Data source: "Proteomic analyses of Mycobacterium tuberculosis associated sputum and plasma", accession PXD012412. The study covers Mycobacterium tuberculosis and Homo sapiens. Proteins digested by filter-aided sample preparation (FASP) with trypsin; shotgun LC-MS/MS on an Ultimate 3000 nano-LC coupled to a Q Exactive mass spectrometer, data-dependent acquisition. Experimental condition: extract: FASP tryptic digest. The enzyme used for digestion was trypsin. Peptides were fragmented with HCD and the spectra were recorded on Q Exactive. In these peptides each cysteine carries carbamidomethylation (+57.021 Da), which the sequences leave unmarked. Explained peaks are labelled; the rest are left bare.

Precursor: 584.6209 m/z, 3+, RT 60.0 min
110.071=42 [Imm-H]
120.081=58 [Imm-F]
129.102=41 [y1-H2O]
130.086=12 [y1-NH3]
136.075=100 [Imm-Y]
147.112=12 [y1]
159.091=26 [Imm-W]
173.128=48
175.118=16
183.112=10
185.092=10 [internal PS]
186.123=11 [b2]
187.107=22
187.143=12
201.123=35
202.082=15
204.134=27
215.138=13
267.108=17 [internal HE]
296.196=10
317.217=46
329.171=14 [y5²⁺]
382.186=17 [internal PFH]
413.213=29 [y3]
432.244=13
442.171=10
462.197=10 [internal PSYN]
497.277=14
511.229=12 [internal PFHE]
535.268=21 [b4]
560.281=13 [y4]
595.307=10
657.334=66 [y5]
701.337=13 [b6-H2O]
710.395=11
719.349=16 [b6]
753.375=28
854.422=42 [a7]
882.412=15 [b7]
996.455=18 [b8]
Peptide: KGYWPSYNVPFHEK
How sure: 99%
Elemental formula: C85H114N20O21
Calculated mass: 1750.8467 Da
Precursor mass error: -3.3 ppm
Protein's organism: Homo sapiens
Residues the ladder does not order: K1-G2, Y3-W4, P5-S6, H12-E13